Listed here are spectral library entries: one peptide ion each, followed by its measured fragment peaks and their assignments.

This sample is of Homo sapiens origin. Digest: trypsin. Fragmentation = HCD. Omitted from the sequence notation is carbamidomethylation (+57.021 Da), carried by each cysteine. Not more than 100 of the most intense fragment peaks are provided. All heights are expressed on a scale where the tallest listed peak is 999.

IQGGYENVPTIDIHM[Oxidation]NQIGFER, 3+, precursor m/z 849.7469
[175.119, 273] y1
[177.103, 173]
[186.088, 115]
[195.077, 146]
[204.135, 131]
[205.098, 344]
[219.114, 97]
[225.123, 172] b2-NH3
[242.150, 297] b2
[243.110, 105]
[258.109, 93]
[259.074, 110]
[262.140, 98]
[276.134, 632]
[299.172, 131] b3
[304.162, 121] y2
[305.183, 233]
[361.153, 120]
[375.202, 149] y6^2
[378.182, 95]
[395.208, 157]
[407.153, 145]
[423.203, 193]
[427.225, 171]
[446.237, 117]
[448.241, 121]
[468.248, 126]
[494.280, 92]
[508.253, 154] y4
[516.175, 105]
[517.181, 125]
[518.177, 128]
[539.293, 100]
[546.221, 126]
[563.258, 125]
[574.280, 170]
[575.293, 101]
[589.753, 130]
[603.243, 116]
[620.269, 150]
[639.290, 115]
[645.295, 91]
[658.321, 107]
[679.347, 92]
[687.390, 93]
[688.392, 110]
[700.329, 211]
[712.816, 122]
[716.325, 92]
[731.286, 117]
[733.356, 92]
[743.342, 206]
[748.340, 122]
[807.414, 93]
[807.915, 110]
[808.414, 381]
[811.919, 341] y14-CH4SO^2
[815.354, 135]
[834.429, 108]
[835.444, 223]
[839.371, 123]
[840.410, 717]
[843.919, 652] y14^2
[863.440, 142] y7
[893.455, 101] y15^2
[903.369, 232]
[910.417, 151]
[930.382, 209]
[946.479, 143] y8-CH4SO
[960.446, 106]
[963.509, 109]
[974.408, 288]
[1010.468, 135] y8
[1032.376, 125]
[1038.472, 241]
[1045.448, 106]
[1049.542, 194]
[1050.549, 475]
[1051.544, 561]
[1077.449, 371]
[1083.535, 168] y9-CH4SO
[1102.467, 473]
[1104.494, 120]
[1122.051, 94]
[1147.534, 166] y9
[1160.490, 121]
[1161.543, 93]
[1163.630, 123]
[1164.628, 188]
[1178.500, 999]
[1260.617, 117] y10
[1272.577, 131]
[1277.569, 430]
[1335.656, 97]
[1375.653, 109] y11
[1421.734, 109]
[1422.733, 200]
[1424.644, 160]
[1622.832, 235] y14-CH4SO
[1686.833, 242] y14
Reliability: 99%

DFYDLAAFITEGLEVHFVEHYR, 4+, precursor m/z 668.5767
[185.129, 54] int LA
[187.144, 30] int IT-CO
[190.087, 41]
[191.118, 64] int AF-CO
[197.129, 30] int IT-H2O
[201.124, 123] int DL-CO
[203.103, 79] int TE-CO
[215.140, 42] int IT
[217.098, 62]
[219.113, 53] int AF
[229.119, 121] int DL
[231.098, 77] int TE
[233.092, 28]
[233.165, 96] int FI-CO
[235.108, 999] a2
[237.136, 34] int VH
[243.134, 34] int LE
[251.103, 37] int YD-CO
[256.167, 46] int LAA
[261.161, 33] int FI
[263.103, 241] b2
[279.098, 159] int YD
[283.147, 29]
[285.135, 27] int HF
[288.119, 104] int TEG
[290.151, 62] int AAF
[300.156, 210] int DLA
[338.183, 86] y2
[350.136, 25]
[359.028, 45]
[371.192, 91] int DLAA
[373.210, 43]
[375.240, 36]
[380.162, 26]
[383.191, 27]
[392.182, 100] int YDL
[401.203, 51] int ITEG
[403.234, 28] int LAAF
[406.074, 26]
[411.187, 25]
[426.165, 91] b3
[429.197, 30] int EGLE
[463.221, 36] int YDLA
[475.242, 170] y3
[489.236, 25]
[494.243, 177] y7^2
[508.287, 28]
[512.236, 41]
[513.245, 37] int EVHF
[518.261, 50]
[530.248, 52]
[534.257, 33]
[536.284, 42]
[539.257, 28]
[541.191, 75] b4
[543.779, 87] y8^2
[565.268, 27]
[599.293, 40] y9-H2O^2
[604.284, 198] y4
[608.301, 78] y9^2
[610.284, 34]
[611.300, 34]
[636.304, 30]
[654.273, 46] b5
[664.845, 53] y10^2
[665.345, 64] y10^2 13C
[681.323, 46]
[693.353, 439] y11^2
[703.353, 250] y5
[725.314, 106] b6
[748.868, 126] y12-H2O^2
[757.874, 233] y12^2
[766.378, 52]
[768.358, 31] a7
[778.342, 35] b7-H2O
[796.352, 170] b7
[799.394, 59] y13-H2O^2
[808.399, 707] y13^2
[813.389, 31]
[850.422, 470] y6
[855.934, 35] y14-H2O^2
[864.941, 218] y14^2
[913.444, 40]
[929.469, 36] y15-H2O^2
[938.477, 138] y15^2
[939.964, 30]
[943.414, 52] b8
[965.477, 27] y16-NH3^2
[973.999, 89] y16^2
[987.481, 599] y7
[1009.514, 65] y17^2
[1012.518, 31]
[1086.550, 252] y8
[1141.552, 27]
[1215.596, 159] y9
[1328.677, 30] y10
[1385.697, 107] y11
[1514.743, 36] y12
[1615.794, 56] y13
[1616.770, 41]
Reliability: 99%

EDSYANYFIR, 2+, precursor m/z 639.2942
[91.055, 33]
[101.072, 107]
[102.056, 201] a1
[104.053, 64]
[110.072, 171]
[112.087, 47] immonium R-NH3
[120.081, 376] immonium F
[128.071, 36]
[129.066, 40]
[129.103, 200]
[130.066, 63]
[130.087, 91]
[136.076, 999] immonium Y
[141.103, 60]
[143.118, 45]
[147.113, 131]
[155.082, 47]
[157.134, 77]
[158.093, 48] y1-NH3
[159.077, 51]
[159.114, 75]
[169.098, 59]
[169.134, 251]
[171.113, 35]
[173.093, 45]
[173.129, 78]
[175.120, 411] y1
[177.103, 53]
[181.061, 96]
[183.150, 40]
[186.088, 44] int AN
[187.108, 36]
[197.129, 41]
[198.059, 41]
[199.072, 197]
[199.181, 51]
[201.123, 85]
[205.098, 200]
[207.113, 61] int YA-CO
[211.145, 35]
[213.474, 43]
[215.140, 52]
[217.083, 116] a2
[217.137, 216]
[223.108, 244] int SY-CO
[226.119, 39]
[227.067, 174] b2-H2O
[235.109, 42] int YA
[240.135, 43]
[245.078, 154] b2
[245.133, 87]
[248.161, 48]
[251.103, 76] int SY
[254.152, 34]
[255.146, 38]
[258.145, 37]
[263.070, 135]
[270.109, 33]
[271.177, 36] y2-NH3
[272.171, 79]
[286.105, 61]
[288.204, 125] y2
[296.088, 86]
[314.099, 142] b3-H2O
[318.184, 37]
[332.109, 83] b3
[337.187, 42]
[349.150, 55] int YAN
[373.220, 58]
[385.730, 57]
[392.169, 36]
[394.110, 62]
[431.158, 175]
[435.273, 239] y3
[449.168, 123]
[459.154, 77]
[459.272, 88]
[477.164, 101] b4-H2O
[486.303, 85]
[560.319, 106]
[592.289, 35]
[598.336, 256] y4
[601.334, 64]
[621.333, 42]
[673.390, 52]
[695.353, 48] y5-NH3
[712.379, 518] y5
[730.378, 89]
[766.390, 57] y6-NH3
[770.454, 578]
[783.416, 711] y6
[794.385, 46]
[801.413, 182]
[872.452, 106]
[885.482, 127]
[946.481, 155] y7
[959.481, 187]
[968.523, 68]
[1032.513, 69]
[1033.513, 235] y8
Reliability: 99%

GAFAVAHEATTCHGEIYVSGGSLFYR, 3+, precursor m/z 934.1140
[215.140, 42]
[231.113, 65]
[272.172, 83]
[276.135, 387] b3
[299.172, 44]
[301.918, 43]
[319.176, 121] a4
[324.131, 45] int HGE
[338.145, 43] int AHE
[338.183, 40] y2
[347.172, 520] b4
[373.186, 44]
[401.218, 87]
[418.204, 60]
[418.250, 66]
[446.239, 143] b5
[472.255, 48]
[485.250, 42] y3
[489.282, 73] a6
[517.278, 103] b6
[547.719, 39]
[568.745, 42]
[597.255, 45]
[626.337, 63]
[654.340, 121] b7
[655.331, 54]
[663.305, 82]
[677.307, 97] b13^2
[692.318, 41]
[705.816, 175] b14^2
[706.319, 186] b14^2 13C
[706.809, 70]
[726.379, 42]
[742.392, 82] y6
[756.340, 154]
[757.326, 81]
[758.390, 96]
[758.881, 47]
[761.333, 44] b15-H2O^2
[762.349, 51]
[770.337, 823] b15^2
[783.379, 176] b8
[785.701, 42]
[792.900, 94] y14^2
[799.414, 339] y7
[812.884, 168]
[826.879, 497] b16^2
[854.421, 101] b9
[855.409, 52]
[873.413, 49]
[886.447, 959] y8
[891.417, 63]
[894.414, 115]
[908.412, 266] b17^2
[923.423, 45] y16^2
[928.107, 46] precursor-H2O^3
[955.466, 92] b10
[957.953, 96] b18^2
[958.447, 135] b18^2 13C
[974.462, 61]
[976.497, 47]
[985.512, 618] y9
[992.454, 42] b19-H2O^2
[999.434, 48]
[1000.459, 41] y18-H2O^2
[1001.461, 55] b19^2
[1009.483, 168] y18^2
[1020.484, 40]
[1023.398, 45]
[1038.496, 66] b11-H2O
[1056.497, 59] b11
[1064.992, 63] y19-H2O^2
[1074.000, 180] y19^2
[1094.438, 82]
[1107.511, 50]
[1125.525, 43]
[1133.529, 47] y20-H2O^2
[1134.027, 79] y20-NH3^2
[1136.495, 52]
[1142.536, 412] y20^2
[1148.577, 999] y10
[1160.537, 39]
[1169.536, 51] y21-NH3^2
[1178.055, 403] y21^2
[1179.524, 134]
[1198.543, 85] b12-H2O
[1199.526, 69]
[1207.543, 70]
[1216.558, 133] b12
[1227.590, 163] y22^2
[1261.662, 450] y11
[1263.082, 74] y23^2
[1263.623, 154]
[1264.100, 84]
[1370.583, 39]
[1390.700, 172] y12
[1447.725, 470] y13
[1584.797, 81] y14
[1585.776, 72]
[1744.783, 49]
Reliability: 99%